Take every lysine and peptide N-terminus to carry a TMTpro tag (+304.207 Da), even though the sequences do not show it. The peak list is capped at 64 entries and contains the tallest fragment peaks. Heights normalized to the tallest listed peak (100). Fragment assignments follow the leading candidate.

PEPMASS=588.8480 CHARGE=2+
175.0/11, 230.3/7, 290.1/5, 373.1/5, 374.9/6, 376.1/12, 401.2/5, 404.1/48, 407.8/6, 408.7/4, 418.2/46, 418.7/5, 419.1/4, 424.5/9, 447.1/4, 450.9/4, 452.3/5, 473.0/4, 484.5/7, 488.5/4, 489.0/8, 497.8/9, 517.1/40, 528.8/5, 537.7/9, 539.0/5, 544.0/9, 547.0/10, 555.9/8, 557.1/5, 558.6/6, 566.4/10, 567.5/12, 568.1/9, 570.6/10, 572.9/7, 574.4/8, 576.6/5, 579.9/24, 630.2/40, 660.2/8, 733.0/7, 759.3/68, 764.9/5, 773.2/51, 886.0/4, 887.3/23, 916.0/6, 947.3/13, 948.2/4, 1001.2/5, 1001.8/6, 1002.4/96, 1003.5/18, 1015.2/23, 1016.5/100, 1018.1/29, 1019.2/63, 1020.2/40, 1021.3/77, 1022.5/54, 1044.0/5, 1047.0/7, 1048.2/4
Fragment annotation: y1 +R (175.0) | y3 +QD (418.2) | y4 +E (547.0) | y5 +L (660.2) | y6 +L (773.2) | b1 +V (404.1) | b2 +L (517.1) | b3 +L (630.2) | b4 +E (759.3) | b5 +Q (887.3) | b6 +D (1002.4) | a1 (376.1) | prec-H2O++ (579.9) | b6 isotope (1003.5)
Proposed peptide: VLLEQDR [99%]
Modifications: only the fixed ones
Formula: C45[13C]7H90N12[15N]2O16
Theoretical neutral mass: 1175.6835 Da
Intensity explained: 43%
Backbone bonds with an ion: 6 of 6
Measured neutral mass: 1175.681 Da

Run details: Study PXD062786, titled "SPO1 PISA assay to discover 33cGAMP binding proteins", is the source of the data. The biological material was derived from Bacillus phage SPO1. Sample conditions: material: phage-infected cell lysate; extract: soluble protein after heat treatment (PISA); multiplexed conditions: buffer control, 3′3′-cGAMP 200 µM, 3′3′-cGG 200 µM; heat gradient 48–58 °C. The enzyme used for digestion was trypsin. Note that the data were acquired on Orbitrap Eclipse with CID fragmentation. The fragment scans are low resolution (about ±0.5 m/z).